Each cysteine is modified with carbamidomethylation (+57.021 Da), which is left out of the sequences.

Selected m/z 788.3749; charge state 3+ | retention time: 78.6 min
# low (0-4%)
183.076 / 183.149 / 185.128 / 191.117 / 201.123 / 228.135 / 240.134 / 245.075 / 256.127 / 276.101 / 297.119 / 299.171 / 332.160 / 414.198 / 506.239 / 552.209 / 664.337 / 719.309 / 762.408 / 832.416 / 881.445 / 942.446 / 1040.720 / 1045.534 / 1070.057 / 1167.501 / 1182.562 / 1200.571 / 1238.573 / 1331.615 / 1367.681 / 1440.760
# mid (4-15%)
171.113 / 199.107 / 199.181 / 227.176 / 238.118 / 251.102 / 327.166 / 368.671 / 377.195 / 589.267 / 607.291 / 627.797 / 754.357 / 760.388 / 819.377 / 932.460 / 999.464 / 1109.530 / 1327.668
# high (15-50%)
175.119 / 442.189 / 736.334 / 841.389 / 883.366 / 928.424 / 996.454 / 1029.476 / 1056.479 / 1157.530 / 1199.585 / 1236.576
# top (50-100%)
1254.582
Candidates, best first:
- LAM(ox)QEFM(ox)ILPTGASSFTEAMR (confidence 99%)
Calculated monoisotopic mass: 2362.1007 Da; Share of listed intensity explained: 77%; Bonds covered: 17 of 20; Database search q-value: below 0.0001; Measured neutral mass: 2362.103 Da
Fragment assignments: 171.113 -> internal-PT-28; 175.119 -> y1; 185.128 -> b2; 199.107 -> internal-PT; 199.181 -> internal-IL-28; 227.176 -> internal-IL; 238.118 -> internal-PTG-18; 256.127 -> internal-PTG; 276.101 -> internal-M(ox)Q; 327.166 -> internal-PTGA; 332.160 -> b3; 377.195 -> y3; 414.198 -> internal-PTGAS; 506.239 -> y4; 589.267 -> b5; 607.291 -> y5; 627.797 -> y12^2; 719.309 -> b6-17; 736.334 -> b6; 754.357 -> y6; 819.377 -> b7-64; 841.389 -> y7; 883.366 -> b7; 928.424 -> y8; 932.460 -> b8-64; 996.454 -> b8; 999.464 -> y9; 1045.534 -> b9-64; 1056.479 -> y10; 1109.530 -> b9; 1157.530 -> y11; 1236.576 -> y12-18; 1254.582 -> y12; 1367.681 -> y13

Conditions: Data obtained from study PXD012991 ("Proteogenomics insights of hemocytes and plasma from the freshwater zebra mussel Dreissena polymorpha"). Sample organism: Dreissena polymorpha. The peptides come from proteins digested with trypsin. Spectra were acquired on Q Exactive.